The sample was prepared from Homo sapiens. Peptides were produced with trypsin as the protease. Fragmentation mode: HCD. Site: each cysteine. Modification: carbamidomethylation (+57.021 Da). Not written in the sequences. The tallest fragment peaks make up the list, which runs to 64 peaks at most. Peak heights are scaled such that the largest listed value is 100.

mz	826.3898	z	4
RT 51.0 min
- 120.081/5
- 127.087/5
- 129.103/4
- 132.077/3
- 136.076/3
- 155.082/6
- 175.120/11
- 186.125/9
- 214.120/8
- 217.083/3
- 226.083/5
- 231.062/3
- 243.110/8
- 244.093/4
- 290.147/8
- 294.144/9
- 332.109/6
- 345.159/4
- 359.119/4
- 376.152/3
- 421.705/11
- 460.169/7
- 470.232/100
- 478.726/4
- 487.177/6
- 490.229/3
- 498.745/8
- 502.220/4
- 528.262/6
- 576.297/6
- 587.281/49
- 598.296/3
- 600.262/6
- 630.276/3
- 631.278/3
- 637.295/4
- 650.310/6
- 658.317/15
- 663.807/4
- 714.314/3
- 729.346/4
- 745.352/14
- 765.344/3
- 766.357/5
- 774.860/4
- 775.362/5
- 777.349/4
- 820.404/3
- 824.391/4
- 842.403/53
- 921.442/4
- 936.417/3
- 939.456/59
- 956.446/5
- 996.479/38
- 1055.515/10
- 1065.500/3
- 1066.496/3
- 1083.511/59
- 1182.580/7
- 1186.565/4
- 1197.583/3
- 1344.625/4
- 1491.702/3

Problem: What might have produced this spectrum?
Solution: NQDEINKNVMSAFGLTDDQVSGPPSAPAEDR
Posterior probability: 99%
Not ruled out: none in contention

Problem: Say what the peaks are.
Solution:
175.12 → y1+
290.15 → y2+
490.23 → y4+
587.28 → y5+
294.14 → y5++
658.32 → y6+
745.35 → y7+
939.46 → y9+
470.23 → y9++
996.48 → y10+
498.75 → y10++
1083.51 → y11+
1182.58 → y12+
243.11 → b2+
487.18 → b4+
600.26 → b5+
714.31 → b6+
842.40 → b7+
421.71 → b7++
956.45 → b8+
478.73 → b8++
1055.52 → b9+
528.26 → b9++
1186.57 → b10+
637.30 → b11++
1344.63 → b12+
1491.70 → b13+
774.86 → b14++
921.44 → y9-H2O+
1065.50 → y11-H2O+
226.08 → b2-NH3+
824.39 → b7-H2O+
663.81 → b12-H2O++
127.09 → int(GP-CO)
155.08 → int(GP)
186.13 → int(NV-CO)
214.12 → int(NV)
217.08 → int(TD)
231.06 → int(DD)
244.09 → int(QD)
332.11 → int(TDD)
345.16 → int(NVM)
359.12 → int(DDQ)
460.17 → int(TDDQ)
120.08 → Imm-F
775.36 → b14++ isotope
1066.50 → y11-H2O+ isotope

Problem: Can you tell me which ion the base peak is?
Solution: The peak at m/z 470.232 is the ion y9++, which here means the last 9 residues (PPSAPAEDR), charge 2+.

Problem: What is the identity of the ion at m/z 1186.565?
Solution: You are looking at b10+ at m/z 1186.565, which corresponds to the first 10 residues (NQDEINKNVM), charge 1+.